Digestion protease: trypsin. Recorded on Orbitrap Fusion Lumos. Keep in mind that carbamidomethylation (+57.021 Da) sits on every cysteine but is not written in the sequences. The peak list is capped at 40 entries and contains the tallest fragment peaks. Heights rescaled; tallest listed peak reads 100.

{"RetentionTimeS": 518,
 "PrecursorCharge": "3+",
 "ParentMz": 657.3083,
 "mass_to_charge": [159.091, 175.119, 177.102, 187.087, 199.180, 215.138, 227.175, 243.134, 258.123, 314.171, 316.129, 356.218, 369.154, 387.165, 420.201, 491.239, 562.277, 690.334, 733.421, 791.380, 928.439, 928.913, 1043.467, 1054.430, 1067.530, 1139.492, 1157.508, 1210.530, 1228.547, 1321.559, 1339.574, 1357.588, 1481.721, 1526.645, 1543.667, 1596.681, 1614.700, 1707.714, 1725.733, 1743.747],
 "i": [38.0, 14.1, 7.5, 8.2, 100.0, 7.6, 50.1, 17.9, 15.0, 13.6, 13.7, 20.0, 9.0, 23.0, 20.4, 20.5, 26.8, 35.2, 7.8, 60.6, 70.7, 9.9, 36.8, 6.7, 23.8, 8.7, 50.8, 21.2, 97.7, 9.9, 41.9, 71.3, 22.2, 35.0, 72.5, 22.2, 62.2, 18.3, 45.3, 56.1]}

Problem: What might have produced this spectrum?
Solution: ILEAWEANDHTQAAGGMR (prob. 99%)

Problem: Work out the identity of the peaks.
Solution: a2 (199.180) | y12 (1228.547) | y14 (1543.667) | y13 (1357.588) | y9 (928.439) | y15 (1614.700) | y8 (791.380) | y16 (1743.747) | y11 (1157.508) | b2 (227.175) | y16-H2O (1725.733) | y13-H2O (1339.574) | Imm-W (159.091) | y10 (1043.467) | y7 (690.334) | y14-NH3 (1526.645) | y6 (562.277) | int. EAW (387.165) | y15-H2O (1596.681) | y12-H2O (1210.530) | y5 (491.239) | y4 (420.201) | b3 (356.218) | int. LE (243.134) | int. AW (258.123) | y1 (175.119) | int. WE (316.129) | int. LEA (314.171) | y17^2+ (928.913) | int. EAW-H2O (369.154) | y11-H2O (1139.492) | int. LE-CO (215.138)

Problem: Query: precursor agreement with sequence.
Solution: m/z (calc) = 657.3110; error = -4.1 ppm.

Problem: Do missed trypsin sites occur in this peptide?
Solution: Zero.